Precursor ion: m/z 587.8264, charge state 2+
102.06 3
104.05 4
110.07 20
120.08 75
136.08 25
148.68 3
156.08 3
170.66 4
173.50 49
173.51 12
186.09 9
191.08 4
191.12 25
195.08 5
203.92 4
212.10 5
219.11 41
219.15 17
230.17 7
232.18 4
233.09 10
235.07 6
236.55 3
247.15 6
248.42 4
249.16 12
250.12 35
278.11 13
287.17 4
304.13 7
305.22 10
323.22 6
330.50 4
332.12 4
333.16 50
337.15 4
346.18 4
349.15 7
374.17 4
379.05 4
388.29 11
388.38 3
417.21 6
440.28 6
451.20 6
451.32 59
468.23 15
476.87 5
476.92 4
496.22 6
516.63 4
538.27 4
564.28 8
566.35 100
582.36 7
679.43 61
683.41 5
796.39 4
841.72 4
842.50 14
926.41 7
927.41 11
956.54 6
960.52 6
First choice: FANYIDK[TMTpro] (0.95)
Molecular formula: C49[13C]7H84N10[15N]2O15
Calculated mass: 1173.6355 Da
Error: +2.4 ppm
Share of listed intensity explained: 63%
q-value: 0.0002
From protein: Vimentin (Vim, P20152)
Species: Mus musculus
Measured neutral mass: 1173.638 Da
Peak assignments: 120.08 (imm(F)), 136.08 (imm(Y)), 186.09 (int(AN)), 191.12 (a2), 219.11 (b2), 250.12 (int(NY-CO)), 278.11 (int(NY)), 305.22 (whole tag), 333.16 (b3), 349.15 (int(ANY)), 451.32 (y1), 468.23 (a4), 496.22 (b4), 566.35 (y2), 679.43 (y3), 842.50 (y4), 956.54 (y5)

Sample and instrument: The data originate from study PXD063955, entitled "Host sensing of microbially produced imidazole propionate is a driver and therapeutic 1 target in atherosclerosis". The sample under study is from Mus musculus. The enzyme used for digestion was trypsin. The mass spectrometer used was Orbitrap Fusion, with HCD as the fragmentation method.